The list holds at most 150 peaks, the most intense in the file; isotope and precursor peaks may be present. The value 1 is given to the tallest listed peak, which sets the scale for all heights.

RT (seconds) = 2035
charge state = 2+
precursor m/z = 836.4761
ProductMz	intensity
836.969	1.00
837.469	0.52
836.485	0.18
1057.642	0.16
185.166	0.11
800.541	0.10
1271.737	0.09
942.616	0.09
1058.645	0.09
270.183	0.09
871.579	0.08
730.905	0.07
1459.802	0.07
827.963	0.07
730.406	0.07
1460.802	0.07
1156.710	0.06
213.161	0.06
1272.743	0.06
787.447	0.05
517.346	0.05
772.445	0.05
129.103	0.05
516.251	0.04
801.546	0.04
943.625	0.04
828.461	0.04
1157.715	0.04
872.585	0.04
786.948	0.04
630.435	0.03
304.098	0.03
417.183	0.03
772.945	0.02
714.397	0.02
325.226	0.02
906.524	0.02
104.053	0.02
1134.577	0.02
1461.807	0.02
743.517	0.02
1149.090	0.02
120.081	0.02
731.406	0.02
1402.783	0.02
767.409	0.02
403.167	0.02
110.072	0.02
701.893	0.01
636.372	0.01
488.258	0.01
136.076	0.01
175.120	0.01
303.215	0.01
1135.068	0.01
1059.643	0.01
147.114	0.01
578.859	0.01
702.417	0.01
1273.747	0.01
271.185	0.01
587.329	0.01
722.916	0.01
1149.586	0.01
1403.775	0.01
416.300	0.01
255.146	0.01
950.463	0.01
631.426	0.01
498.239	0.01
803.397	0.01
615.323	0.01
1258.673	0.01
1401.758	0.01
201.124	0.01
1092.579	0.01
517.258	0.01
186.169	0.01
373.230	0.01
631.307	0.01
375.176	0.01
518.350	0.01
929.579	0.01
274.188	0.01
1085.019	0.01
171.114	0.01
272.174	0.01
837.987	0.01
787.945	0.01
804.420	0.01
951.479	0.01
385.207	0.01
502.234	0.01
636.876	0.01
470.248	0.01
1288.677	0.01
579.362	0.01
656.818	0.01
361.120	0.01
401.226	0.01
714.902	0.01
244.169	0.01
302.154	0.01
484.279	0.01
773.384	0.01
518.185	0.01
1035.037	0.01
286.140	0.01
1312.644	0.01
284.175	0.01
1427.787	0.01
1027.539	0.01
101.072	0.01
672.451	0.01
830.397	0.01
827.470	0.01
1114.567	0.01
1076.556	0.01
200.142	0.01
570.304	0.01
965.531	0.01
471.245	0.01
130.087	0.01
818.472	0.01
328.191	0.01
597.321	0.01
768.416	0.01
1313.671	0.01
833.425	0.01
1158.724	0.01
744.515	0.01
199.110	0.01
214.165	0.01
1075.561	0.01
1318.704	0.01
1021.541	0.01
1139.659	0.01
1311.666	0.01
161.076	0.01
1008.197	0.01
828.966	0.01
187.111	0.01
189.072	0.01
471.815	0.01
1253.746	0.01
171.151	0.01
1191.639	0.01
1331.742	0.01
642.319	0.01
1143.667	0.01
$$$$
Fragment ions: 104.053 [imm. M], 129.103 [y1-H2O], 130.087 [y1-NH3], 147.114 [y1], 161.076 [int GM-CO], 171.114 [int LG], 185.166 [a2], 186.169 [a2 isotope], 189.072 [int GM], 213.161 [b2], 214.165 [b2 isotope], 270.183 [b3], 271.185 [b3 isotope], 286.140 [int VDA], 302.154 [int LGM], 303.215 [y2], 304.098 [int GMD], 373.230 [a4], 401.226 [b4], 403.167 [int GMDV], 416.300 [y3], 417.183 [int LGMD], 471.815 [y9²⁺], 488.258 [a5], 498.239 [b5-H2O], 516.251 [b5], 517.258 [b5 isotope], 517.346 [y4], 518.350 [y4 isotope], 578.859 [y11²⁺], 579.362 [y11²⁺ isotope], 587.329 [a6], 615.323 [b6], 630.435 [y5], 636.372 [y12²⁺], 636.876 [y12²⁺ isotope], 701.893 [y13²⁺], 730.406 [y14²⁺], 730.905 [y14²⁺ isotope], 731.406 [y14²⁺ 2nd isotope], 743.517 [y6], 744.515 [y6 isotope], 786.948 [y15²⁺], 787.447 [y15²⁺ isotope], 787.945 [y15²⁺ 2nd isotope], 800.541 [y7], 801.546 [y7 isotope], 827.470 [precursor-H2O²⁺], 827.963 [precursor-NH3²⁺], 828.461 [precursor-NH3²⁺ isotope], 828.966 [precursor-NH3²⁺ 2nd isotope], 836.485 [precursor²⁺], 871.579 [y8], 872.585 [y8 isotope], 942.616 [y9], 943.625 [y9 isotope], 1057.642 [y10], 1058.645 [y10 isotope], 1059.643 [y10 2nd isotope], 1156.710 [y11], 1157.715 [y11 isotope], 1158.724 [y11 2nd isotope], 1271.737 [y12], 1272.743 [y12 isotope], 1273.747 [y12 2nd isotope], 1402.783 [y13], 1403.775 [y13 isotope], 1459.802 [y14], 1460.802 [y14 isotope], 1461.807 [y14 2nd isotope]
ID: VLGMDVDAAGLITLRK
Match probability: 0.90
Mods: none
Formula: C73H130N20O22S
Bonds covered: 15 of 15
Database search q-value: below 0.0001
Precursor neutral mass: 1670.938 Da
Residues the ladder does not order: none

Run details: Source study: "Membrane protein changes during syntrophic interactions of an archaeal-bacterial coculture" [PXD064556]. The study's record names Nitratidesulfovibrio vulgaris str. Hildenborough and Methanococcus maripaludis S2. Protein cleavage by trypsin. Spectra were recorded on Orbitrap Exploris 480 using HCD fragmentation.